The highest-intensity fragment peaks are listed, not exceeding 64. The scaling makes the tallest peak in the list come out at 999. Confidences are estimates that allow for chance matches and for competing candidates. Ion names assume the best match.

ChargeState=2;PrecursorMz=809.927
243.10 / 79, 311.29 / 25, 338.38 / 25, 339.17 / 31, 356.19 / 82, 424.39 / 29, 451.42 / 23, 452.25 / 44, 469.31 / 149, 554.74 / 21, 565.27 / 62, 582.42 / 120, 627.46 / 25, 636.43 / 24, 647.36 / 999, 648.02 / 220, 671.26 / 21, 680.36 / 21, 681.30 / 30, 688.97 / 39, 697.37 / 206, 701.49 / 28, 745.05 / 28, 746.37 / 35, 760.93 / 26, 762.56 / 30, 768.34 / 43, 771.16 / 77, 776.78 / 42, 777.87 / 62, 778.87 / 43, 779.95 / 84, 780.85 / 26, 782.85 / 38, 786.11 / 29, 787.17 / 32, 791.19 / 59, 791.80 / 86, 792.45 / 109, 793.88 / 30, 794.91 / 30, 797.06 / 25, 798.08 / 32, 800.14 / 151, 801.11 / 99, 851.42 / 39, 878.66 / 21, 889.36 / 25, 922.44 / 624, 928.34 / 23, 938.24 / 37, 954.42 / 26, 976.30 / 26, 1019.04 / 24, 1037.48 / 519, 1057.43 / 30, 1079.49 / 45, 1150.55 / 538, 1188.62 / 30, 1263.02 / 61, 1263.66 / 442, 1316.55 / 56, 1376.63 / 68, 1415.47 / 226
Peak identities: {"y6+": 681.30, "y7+": 768.34, "y9+": 922.44, "y10+": 1037.48, "y11+": 1150.55, "y12+": 1263.66, "y13+": 1376.63, "y13++": 688.97, "b3+": 243.10, "b4+": 356.19, "b5+": 469.31, "b6+": 582.42, "b7+": 697.37, "b9+": 851.42, "b12+": 1188.62, "b13+": 1316.55, "b4-NH3+": 339.17, "b5-NH3+": 452.25, "b6-NH3+": 565.27, "b7-NH3+": 680.36}
Rank 1: NGAIIIDPGSSYQVGK (firm)
Mods: none; Share of listed intensity explained: 51%; Residues whose order the peaks leave open: N1-A3, P8-G9, S11-Y12, V14-K16

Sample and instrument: Species listed for the study: Bathymodiolus thermophilus and Bathymodiolus azoricus. The sample: material: gill tissue. The digesting enzyme was trypsin. Fragments were measured at unit resolution, so match them within 0.5 m/z.